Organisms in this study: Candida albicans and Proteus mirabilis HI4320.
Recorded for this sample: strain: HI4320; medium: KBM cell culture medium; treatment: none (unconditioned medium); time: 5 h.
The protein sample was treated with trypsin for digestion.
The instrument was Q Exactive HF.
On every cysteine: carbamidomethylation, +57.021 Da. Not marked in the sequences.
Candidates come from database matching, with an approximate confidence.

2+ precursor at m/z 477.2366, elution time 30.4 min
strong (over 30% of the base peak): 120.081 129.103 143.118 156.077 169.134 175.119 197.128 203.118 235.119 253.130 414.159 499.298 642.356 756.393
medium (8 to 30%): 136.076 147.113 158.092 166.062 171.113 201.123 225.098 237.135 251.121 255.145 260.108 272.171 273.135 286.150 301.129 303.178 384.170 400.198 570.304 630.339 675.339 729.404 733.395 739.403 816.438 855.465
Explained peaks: 156.077 is y1; 253.130 is y2; 384.170 is y3; 171.113 is b2; 570.304 is b5; 235.119 is y2-H2O; 143.118 is a2; 400.198 is VHY internal; 136.076 is immonium Y
Proposed peptides:
* GIVHYMPH (95%)
Mods: none; Elemental formula: C44H64N12O10S; Mass error: -0.3 ppm; Matched intensity: 30%; Species: Proteus mirabilis